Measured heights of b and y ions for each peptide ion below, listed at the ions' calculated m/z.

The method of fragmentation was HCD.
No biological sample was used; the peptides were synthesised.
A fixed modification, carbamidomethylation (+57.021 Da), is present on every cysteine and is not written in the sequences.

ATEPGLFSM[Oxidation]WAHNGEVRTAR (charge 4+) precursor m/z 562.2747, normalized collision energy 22
173.092|57 "b2"
301.690|19 "y5(2+)"
302.135|38 "b3"
510.913|76 "y13(3+)"
559.935|113 "y14(3+)"
616.637|38 "y16(3+)"
648.988|1000 "y17(3+)"
692.002|113 "y18(3+)"

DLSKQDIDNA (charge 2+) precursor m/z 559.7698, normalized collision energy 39
204.098|350 "y2"
229.118|860 "b2"
316.150|160 "b3"
319.125|60 "y3"
400.711|20 "b7(2+)"
444.245|150 "b4"
572.304|540 "b5"
687.331|1000 "b6"
800.415|100 "b7"
890.421|60 "y8"
915.442|120 "b8"

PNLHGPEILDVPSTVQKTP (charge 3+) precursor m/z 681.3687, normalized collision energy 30
116.071|320 "y1"
212.103|20 "b2"
217.118|80 "y2"
325.187|30 "b3"
345.213|50 "y3"
373.185|140 "b7(2+)"
429.240|320 "y8(2+)"
429.727|210 "b8(2+)"
462.246|110 "b4"
486.269|80 "b9(2+)"
519.267|40 "b5"
543.783|1000 "b10(2+)"
593.317|110 "b11(2+)"
745.363|110 "b7"
760.420|40 "y7"
857.473|380 "y8"
858.447|320 "b8"
859.460|130 "y16(2+)"
964.018|70 "b18(2+)"
971.531|70 "b9"
1071.568|40 "y10"
1086.558|390 "b10"
1185.626|320 "b11"

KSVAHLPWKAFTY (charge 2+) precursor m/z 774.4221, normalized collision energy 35
182.081|250 "y1"
216.134|70 "b2"
283.129|520 "y2"
386.240|170 "b4"
430.197|30 "y3"
460.261|30 "b8(2+)"
523.299|460 "b5"
524.309|150 "b9(2+)"
559.827|260 "b10(2+)"
617.324|10 "y10(2+)"
629.329|230 "y5"
633.361|110 "b11(2+)"
636.383|1000 "b6"
683.885|50 "b12(2+)"
733.436|80 "b7"
815.409|40 "y6"
912.461|350 "y7"
919.515|180 "b8"
1025.546|80 "y8"
1047.610|60 "b9"
1118.647|60 "b10"
1162.604|40 "y9"
1233.641|20 "y10"
1265.715|30 "b11"

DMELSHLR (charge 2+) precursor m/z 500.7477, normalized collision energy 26
175.119|120 "y1"
247.075|550 "b2"
256.651|10 "y4(2+)"
288.203|140 "y2"
313.193|90 "y5(2+)"
376.117|590 "b3"
377.714|290 "y6(2+)"
425.262|270 "y3"
443.234|280 "y7(2+)"
489.201|60 "b4"
512.294|960 "y4"
576.233|50 "b5"
625.378|890 "y5"
713.292|50 "b6"
754.421|1000 "y6"
826.376|50 "b7"

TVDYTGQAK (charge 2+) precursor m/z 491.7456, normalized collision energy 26
201.123|270 "b2"
218.150|20 "y2"
316.150|70 "b3"
403.230|50 "y4"
504.278|100 "y5"
667.341|140 "y6"
765.341|20 "b7"
782.368|1000 "y7"
881.436|30 "y8"

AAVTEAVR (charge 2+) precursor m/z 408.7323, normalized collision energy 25
143.081|210 "b2"
175.119|40 "y1"
242.150|100 "b3"
274.187|20 "y2"
288.161|40 "y5(2+)"
337.695|130 "y6(2+)"
343.198|30 "b4"
345.224|120 "y3"
474.267|310 "y4"
575.315|1000 "y5"
674.383|420 "y6"
745.420|50 "y7"

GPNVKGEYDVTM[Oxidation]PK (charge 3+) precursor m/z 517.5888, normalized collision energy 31
147.113|50 "y1"
155.081|220 "b2"
244.166|590 "y2"
246.628|20 "y4(2+)"
269.124|100 "b3"
277.158|40 "b6(2+)"
296.162|50 "y5(2+)"
341.680|40 "b7(2+)"
368.193|140 "b4"
391.201|130 "y3"
435.207|30 "y7(2+)"
480.725|130 "b9(2+)"
492.249|1000 "y4"
496.288|40 "b5"
553.309|40 "b6"
591.317|500 "y5"
592.287|340 "y10(2+)"
641.821|140 "y11(2+)"
682.352|330 "b7"
698.842|350 "y12(2+)"
706.344|560 "y6"
845.415|90 "b8"
869.407|110 "y7"
960.442|340 "b9"
998.450|40 "y8"
1055.471|220 "y9"
1183.566|50 "y10"

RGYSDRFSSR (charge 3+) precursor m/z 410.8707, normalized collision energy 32
175.119|683 "y1"
214.130|67 "b2"
248.629|33 "y4(2+)"
262.151|133 "y2"
326.680|750 "y5(2+)"
349.183|617 "y3"
368.180|200 "b6(2+)"
377.193|183 "b3"
384.193|83 "y6(2+)"
427.709|150 "y7(2+)"
464.225|150 "b4"
485.230|83 "b8(2+)"
496.251|650 "y4"
509.241|117 "y8(2+)"
528.747|183 "b9(2+)"
537.752|1000 "y9(2+)"
579.252|567 "b5"

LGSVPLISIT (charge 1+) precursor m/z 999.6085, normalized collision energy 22
357.213|20 "b4"
433.266|10 "y4"
454.266|20 "b5"
567.350|130 "b6"
643.403|1000 "y6"
680.434|340 "b7"
742.471|20 "y7"
767.466|100 "b8"
880.550|160 "b9"

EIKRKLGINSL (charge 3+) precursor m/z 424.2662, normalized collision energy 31
132.102|1000 "y1"
219.134|470 "y2"
243.134|60 "b2"
413.269|60 "b7(2+)"
469.811|280 "b8(2+)"
514.832|50 "y9(2+)"
526.832|420 "b9(2+)"
527.330|350 "b4"
570.348|520 "b10(2+)"
655.425|40 "b5"
825.531|40 "b7"
938.615|40 "b8"

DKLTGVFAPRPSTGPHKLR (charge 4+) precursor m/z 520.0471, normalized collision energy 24
244.129|200 "b2"
357.213|100 "b3"
540.642|300 "y15(3+)"
574.325|1000 "y16(3+)"
612.020|700 "y17(3+)"
623.362|100 "y11(2+)"
732.415|300 "y13(2+)"
810.460|200 "y15(2+)"

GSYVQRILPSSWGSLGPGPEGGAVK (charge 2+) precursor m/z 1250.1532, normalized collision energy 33
147.113|140 "y1"
246.181|110 "y2"
308.124|60 "b3"
317.218|120 "y3"
374.240|180 "y4"
407.193|40 "b4"
431.261|420 "y5"
535.251|30 "b5"
657.357|290 "y7"
691.352|240 "b6"
714.378|130 "y8"
804.436|230 "b7"
811.431|660 "y9"
868.452|720 "y10"
917.520|1000 "b8"
981.536|120 "y11"
983.031|30 "y20(2+)"
1068.568|110 "y12"
1101.605|90 "b10"
1125.590|210 "y13"
1127.566|50 "b23(2+)"
1188.637|90 "b11"
1311.669|60 "y14"
1374.716|100 "b12"
1398.701|30 "y15"
1431.738|80 "b13"
1485.733|40 "y16"
1518.770|80 "b14"
1582.786|240 "y17"
1631.854|250 "b15"
1688.875|320 "b16"
1695.870|40 "y18"
1842.950|80 "b18"

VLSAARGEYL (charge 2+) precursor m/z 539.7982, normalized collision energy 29
132.102|60 "y1"
213.160|300 "b2"
295.165|70 "y2"
300.192|30 "b3"
490.264|20 "y9(2+)"
637.330|20 "y5"
708.367|80 "y6"
779.405|100 "y7"
784.431|80 "b8"
866.437|1000 "y8"
947.495|60 "b9"
979.521|100 "y9"